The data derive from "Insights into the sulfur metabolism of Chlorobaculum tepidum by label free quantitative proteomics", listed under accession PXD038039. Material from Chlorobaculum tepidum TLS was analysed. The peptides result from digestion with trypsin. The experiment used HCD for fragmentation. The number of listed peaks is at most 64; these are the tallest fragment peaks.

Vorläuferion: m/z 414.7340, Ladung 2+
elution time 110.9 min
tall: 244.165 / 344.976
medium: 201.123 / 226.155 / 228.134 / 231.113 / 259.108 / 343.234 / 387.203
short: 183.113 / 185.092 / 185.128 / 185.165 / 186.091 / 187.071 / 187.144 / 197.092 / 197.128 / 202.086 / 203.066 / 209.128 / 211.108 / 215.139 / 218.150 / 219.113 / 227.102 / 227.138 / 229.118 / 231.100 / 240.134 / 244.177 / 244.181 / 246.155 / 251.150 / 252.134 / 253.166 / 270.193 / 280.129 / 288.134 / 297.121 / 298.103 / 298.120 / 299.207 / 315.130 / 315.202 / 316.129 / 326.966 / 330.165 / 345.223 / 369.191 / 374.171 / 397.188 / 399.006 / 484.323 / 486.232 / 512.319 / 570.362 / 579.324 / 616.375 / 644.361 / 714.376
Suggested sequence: (-17.03)-QFGVAVPK, probability 99%
Modifications: cyclisation to pyroglutamate on the N-terminus
Molecular formula: C40H61N9O10
Calculated mass: 827.4541 Da
Mass error: -0.8 ppm
Bonds covered: 4 of 7
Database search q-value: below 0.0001
Source protein: Succinate--CoA ligase [ADP-forming] subunit beta (sucC, Q8KFE7)
Species: Chlorobaculum tepidum
Observed mass: 827.453 Da
Order taken from the database: Q1-F2, V4-A5, P7-K8
Annotated peaks:
* 244.165 = y2
* 343.234 = y3
* 570.362 = y6
* 259.108 = b2
* 316.129 = b3
* 486.232 = b5
* 226.155 = y2-H2O
* 227.138 = y2-NH3
* 298.120 = b3-H2O
* 397.188 = b4-H2O
* 231.113 = a2
* 288.134 = a3
* 197.128 = internal VP
* 228.134 = internal GVA